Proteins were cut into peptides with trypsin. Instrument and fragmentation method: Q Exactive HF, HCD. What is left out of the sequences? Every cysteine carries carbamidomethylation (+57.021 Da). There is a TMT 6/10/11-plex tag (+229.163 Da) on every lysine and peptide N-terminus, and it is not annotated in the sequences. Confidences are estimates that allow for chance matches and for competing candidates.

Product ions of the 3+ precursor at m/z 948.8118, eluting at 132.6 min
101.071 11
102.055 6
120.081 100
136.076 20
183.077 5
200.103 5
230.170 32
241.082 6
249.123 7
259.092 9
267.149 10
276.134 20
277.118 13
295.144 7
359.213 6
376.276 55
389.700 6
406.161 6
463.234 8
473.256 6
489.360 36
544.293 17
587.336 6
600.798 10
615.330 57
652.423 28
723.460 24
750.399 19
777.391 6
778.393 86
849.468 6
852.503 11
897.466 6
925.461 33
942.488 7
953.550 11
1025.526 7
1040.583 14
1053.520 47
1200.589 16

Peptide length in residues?
20 residues in total.

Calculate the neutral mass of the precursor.
The neutral mass is 2843.414 Da, from (m/z − 1.00728) × 3.

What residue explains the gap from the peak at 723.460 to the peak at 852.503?
Observed 129.043, residue mass 129.043, matched to glutamate (E).

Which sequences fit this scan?
ENAAYFQFFEEAQSTEAYLK
Conf.: 99%
Could also be: -

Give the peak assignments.
imm(F)	120.081
b5	778.393
b4	615.330
y1	376.276
b7	1053.520
y2	489.360
b6	925.461
tag ion	230.170
y3	652.423
y4	723.460
imm(Y)	136.076
int FQ	276.134
a5	750.399
b3	544.293
b8	1200.589
y7	1040.583
int FE	277.118
y5	852.503
y6	953.550
imm(Q)	101.071
int FF-CO	267.149
int EE	259.092
int FF	295.144
a7	1025.526
int FE-CO	249.123
b2	473.256
int EE-H2O	241.082
a4	587.336
imm(E)	102.055
a6	897.466
int FEE	406.161
b1	359.213
int AQ	200.103

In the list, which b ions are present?
b1, b2, b3, b4, b5, b6, b7 and b8.

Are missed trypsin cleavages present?
No missed cleavages.

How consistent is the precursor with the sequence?
The expected m/z is 948.8093, making the error +2.7 ppm.